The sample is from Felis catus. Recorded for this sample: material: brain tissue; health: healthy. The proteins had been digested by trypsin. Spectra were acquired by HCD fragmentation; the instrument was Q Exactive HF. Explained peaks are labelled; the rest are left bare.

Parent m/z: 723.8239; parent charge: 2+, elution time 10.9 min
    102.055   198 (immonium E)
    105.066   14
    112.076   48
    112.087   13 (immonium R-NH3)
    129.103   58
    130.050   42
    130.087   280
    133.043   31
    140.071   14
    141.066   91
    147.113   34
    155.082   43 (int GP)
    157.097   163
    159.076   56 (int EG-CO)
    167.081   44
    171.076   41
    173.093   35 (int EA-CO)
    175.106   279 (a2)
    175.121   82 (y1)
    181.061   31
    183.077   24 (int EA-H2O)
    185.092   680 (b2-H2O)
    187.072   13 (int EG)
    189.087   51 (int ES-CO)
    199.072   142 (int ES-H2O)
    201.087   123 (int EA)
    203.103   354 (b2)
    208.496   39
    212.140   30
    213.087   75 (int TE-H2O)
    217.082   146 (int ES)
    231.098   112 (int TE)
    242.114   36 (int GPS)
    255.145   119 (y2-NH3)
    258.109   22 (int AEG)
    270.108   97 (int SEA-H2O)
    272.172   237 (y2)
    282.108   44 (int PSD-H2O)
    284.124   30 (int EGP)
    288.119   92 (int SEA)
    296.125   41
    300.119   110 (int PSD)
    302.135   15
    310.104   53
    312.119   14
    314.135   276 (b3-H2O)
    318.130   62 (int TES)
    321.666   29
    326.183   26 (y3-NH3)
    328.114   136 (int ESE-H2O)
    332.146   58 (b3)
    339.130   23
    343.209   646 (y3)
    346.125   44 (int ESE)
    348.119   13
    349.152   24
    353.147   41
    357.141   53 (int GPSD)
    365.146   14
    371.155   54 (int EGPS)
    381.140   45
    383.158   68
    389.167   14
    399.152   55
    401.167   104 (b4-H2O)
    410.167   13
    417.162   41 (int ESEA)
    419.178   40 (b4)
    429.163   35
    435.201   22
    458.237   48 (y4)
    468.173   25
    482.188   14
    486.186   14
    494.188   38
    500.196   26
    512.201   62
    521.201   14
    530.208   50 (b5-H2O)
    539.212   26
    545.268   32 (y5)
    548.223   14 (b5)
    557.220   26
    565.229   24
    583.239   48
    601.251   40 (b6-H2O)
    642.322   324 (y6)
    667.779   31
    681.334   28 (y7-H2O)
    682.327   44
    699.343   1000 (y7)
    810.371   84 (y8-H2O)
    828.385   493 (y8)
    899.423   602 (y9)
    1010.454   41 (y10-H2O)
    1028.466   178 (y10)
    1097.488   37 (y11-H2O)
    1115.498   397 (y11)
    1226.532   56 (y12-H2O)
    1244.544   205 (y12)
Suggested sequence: TTESEAEGPSDAPR (prob. 0.99)
Formula: C57H91N17O27 | Share of listed intensity explained: 82% | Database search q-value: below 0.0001 | Source protein: F-box protein 41 (FBXO41, A0ABI7X8S5) | Species: Felis catus | Precursor neutral mass: 1445.633 Da